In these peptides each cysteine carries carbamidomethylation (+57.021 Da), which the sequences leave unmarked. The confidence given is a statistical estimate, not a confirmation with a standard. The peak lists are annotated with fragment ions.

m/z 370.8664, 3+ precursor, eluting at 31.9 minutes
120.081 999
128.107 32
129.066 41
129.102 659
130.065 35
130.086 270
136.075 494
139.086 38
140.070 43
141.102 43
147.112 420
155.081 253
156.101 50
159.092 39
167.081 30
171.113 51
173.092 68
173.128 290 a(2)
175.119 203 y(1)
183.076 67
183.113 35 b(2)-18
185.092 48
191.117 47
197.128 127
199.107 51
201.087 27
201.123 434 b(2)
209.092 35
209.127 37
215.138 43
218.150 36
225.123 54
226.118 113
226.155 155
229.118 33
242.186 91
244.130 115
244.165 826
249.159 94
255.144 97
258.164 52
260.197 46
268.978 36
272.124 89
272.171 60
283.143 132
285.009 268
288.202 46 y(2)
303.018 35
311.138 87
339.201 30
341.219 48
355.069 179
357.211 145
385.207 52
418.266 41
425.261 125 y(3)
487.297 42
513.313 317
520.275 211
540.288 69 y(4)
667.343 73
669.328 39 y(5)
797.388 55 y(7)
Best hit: SILGAEN(deam)HLR, probability 90%
Calculated monoisotopic mass: 1109.5829 Da
Precursor error: -5.0 ppm
Explained intensity: 15%
Backbone bonds with an ion: 7 of 9
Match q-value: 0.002
Species: Mus musculus
Measured neutral mass: 1109.577 Da
Residues the ladder does not order: S1-I2, G4-A5

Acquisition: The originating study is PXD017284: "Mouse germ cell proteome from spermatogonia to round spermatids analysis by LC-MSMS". Sample species: Mus musculus. Experimental condition: material: male germ cells; time: round spermatids; fraction: fraction 1. The proteins were cleaved with trypsin. The fragmentation method was HCD, and the measurements were made on Q Exactive HF.